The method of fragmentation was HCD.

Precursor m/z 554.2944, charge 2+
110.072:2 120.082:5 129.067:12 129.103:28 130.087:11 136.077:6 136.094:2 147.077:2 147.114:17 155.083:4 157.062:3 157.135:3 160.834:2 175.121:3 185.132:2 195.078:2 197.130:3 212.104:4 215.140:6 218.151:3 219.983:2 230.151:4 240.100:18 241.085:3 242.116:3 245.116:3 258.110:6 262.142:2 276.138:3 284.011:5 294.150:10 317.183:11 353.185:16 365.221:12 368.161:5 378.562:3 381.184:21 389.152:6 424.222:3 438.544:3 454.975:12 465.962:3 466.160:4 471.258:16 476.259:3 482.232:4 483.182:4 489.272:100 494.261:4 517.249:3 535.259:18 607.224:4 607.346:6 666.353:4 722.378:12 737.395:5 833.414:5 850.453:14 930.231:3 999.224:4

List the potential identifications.
- EQLALATSM(ox)K (prob. 99%)

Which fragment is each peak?
y1-H2O 129.103; y1-NH3 130.087; y1 147.114; y2-CH4SO 230.151; b2-H2O 240.100; b2-NH3 241.085; b2 258.110; y2-H2O 276.138; y2 294.150; y3-CH4SO 317.183; b3-H2O 353.185; y3 381.184; b4-H2O 424.222; y4 482.232; y5-CH4SO 489.272; y5-H2O 535.259; y6 666.353; y7 737.395

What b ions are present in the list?
b2.